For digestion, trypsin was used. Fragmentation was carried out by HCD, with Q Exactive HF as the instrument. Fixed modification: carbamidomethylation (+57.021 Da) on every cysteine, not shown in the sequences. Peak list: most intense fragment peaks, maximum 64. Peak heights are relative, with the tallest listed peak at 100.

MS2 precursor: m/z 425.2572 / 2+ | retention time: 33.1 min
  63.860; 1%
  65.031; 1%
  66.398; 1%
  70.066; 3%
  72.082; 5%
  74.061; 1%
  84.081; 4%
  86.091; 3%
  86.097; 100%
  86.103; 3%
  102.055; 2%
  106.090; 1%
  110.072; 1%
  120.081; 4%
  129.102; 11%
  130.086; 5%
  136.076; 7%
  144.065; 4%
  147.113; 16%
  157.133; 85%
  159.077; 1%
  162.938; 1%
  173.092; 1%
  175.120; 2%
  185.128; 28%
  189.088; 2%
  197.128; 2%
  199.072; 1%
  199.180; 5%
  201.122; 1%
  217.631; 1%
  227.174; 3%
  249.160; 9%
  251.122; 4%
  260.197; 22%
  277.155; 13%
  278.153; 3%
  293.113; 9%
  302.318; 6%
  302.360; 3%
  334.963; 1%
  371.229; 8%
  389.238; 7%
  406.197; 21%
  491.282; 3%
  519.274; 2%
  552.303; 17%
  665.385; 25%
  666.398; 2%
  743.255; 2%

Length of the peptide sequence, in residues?
7 residues.

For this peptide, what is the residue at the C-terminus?
Lysine [K].

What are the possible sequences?
ALLYEIK
Chance of being right: 95%

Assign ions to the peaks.
147.113 y1
260.197 y2
389.238 y3
552.303 y4
665.385 y5
185.128 b2
129.102 y1-H2O
130.086 y1-NH3
371.229 y3-H2O
157.133 a2
199.180 internal LL-CO
227.174 internal LL
249.160 internal LY-CO
277.155 internal LY
293.113 internal YE
406.197 internal LYE
84.081 imm(K-NH3)
86.097 imm(L/I)
102.055 imm(E)
136.076 imm(Y)

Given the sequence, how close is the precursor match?
m/z calculated: 425.2577. Resulting error: -1.1 ppm.

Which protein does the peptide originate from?
GTA-1/SAM domain protein (QR46_0135, A0A132P0J8), residues 70 to 76 (shared; other genes: 1).

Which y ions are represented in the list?
y1, y2, y3, y4 and y5.

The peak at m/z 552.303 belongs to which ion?
m/z 552.303 is assigned as y4, that is, the last 4 residues (YEIK), charge 1+.